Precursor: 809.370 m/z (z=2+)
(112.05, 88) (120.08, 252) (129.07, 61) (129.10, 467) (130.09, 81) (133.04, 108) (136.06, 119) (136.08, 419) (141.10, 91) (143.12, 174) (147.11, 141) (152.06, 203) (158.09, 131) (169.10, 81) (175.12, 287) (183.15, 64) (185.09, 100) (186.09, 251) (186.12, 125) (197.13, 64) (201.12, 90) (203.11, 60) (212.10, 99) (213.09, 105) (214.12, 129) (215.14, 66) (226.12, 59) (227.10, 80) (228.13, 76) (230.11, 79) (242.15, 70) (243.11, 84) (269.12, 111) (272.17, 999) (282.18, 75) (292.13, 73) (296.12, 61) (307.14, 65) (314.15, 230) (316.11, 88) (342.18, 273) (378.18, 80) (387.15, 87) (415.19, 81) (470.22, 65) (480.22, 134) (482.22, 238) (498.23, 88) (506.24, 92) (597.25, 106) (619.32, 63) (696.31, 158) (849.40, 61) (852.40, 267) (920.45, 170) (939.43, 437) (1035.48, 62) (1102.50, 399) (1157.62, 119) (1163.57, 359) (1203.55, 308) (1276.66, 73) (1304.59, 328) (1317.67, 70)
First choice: (+57.02)-AGQTTYSGVVDC(+57.02)FR
Reliability: very likely, 85%
Molecular formula: C68H104N20O24S; Theoretical neutral mass: 1616.7253 Da; Bonds covered: 11 of 13; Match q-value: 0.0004; Protein match: Electrogenic aspartate/glutamate antiporter SLC25A12, mitochondrial (Slc25a12, Q8BH59); Position in protein: 552-565; Taxon: Mus musculus; Neutral mass: 1616.725 Da
Assigned peaks:
ion	m/z
y(8)	939.43
imm Y	136.08
y(9)	1102.50
y(11)	1304.59
y(10)	1203.55
y(1)	175.12
y(7)	852.40
imm F	120.08
b(2)	186.09
y(3)	482.22
b(3)	314.15
y(5)	696.31
a(2)	158.09
imm C(cam)	133.04
y(4)	597.25
internal QT-18	212.10
b(5)-18	498.23
b(4)	415.19
internal QT	230.11
y(8)^2	470.22
b(1)	129.07

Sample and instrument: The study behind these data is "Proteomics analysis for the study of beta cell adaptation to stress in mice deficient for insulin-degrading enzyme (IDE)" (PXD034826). The sample analysed here came from Mus musculus. The sample: strain: NOD; material: pancreatic islets. Digestion was done with trypsin. Measured on timsTOF. Note that fragments of known charge are reported as if singly charged.